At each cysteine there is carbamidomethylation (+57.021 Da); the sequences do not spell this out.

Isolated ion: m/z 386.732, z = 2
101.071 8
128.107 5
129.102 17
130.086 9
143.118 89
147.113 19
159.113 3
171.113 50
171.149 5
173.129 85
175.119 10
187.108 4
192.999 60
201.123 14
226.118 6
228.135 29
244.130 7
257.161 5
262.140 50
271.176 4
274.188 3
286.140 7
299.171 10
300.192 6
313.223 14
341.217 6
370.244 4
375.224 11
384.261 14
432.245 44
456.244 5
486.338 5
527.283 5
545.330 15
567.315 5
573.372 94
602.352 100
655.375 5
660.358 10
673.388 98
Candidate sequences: {"VAGLGLDK": 0.99}
Modifications: none
Elemental formula: C34H61N9O11
Calculated monoisotopic mass: 771.4491 Da
Matched intensity: 62%
Bond coverage: 7 of 7
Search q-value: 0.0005
Species: Homo sapiens
Neutral mass: 771.449 Da
Order not fixed by the main ion series: none
Identified fragments:
| m/z | ion |
|---|---|
| 129.10 | y1-H2O |
| 130.09 | y1-NH3 |
| 143.12 | a2 |
| 147.11 | y1 |
| 171.11 | b2 |
| 228.14 | b3 |
| 244.13 | y2-H2O |
| 262.14 | y2 |
| 286.14 | int(GLD) |
| 299.17 | int(AGLG) |
| 313.22 | a4 |
| 341.22 | b4 |
| 375.22 | y3 |
| 432.25 | y4 |
| 545.33 | y5 |
| 602.35 | y6 |
| 655.38 | y7-H2O |
| 673.39 | y7 |

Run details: Protease: trypsin. These are HCD spectra acquired on Q Exactive.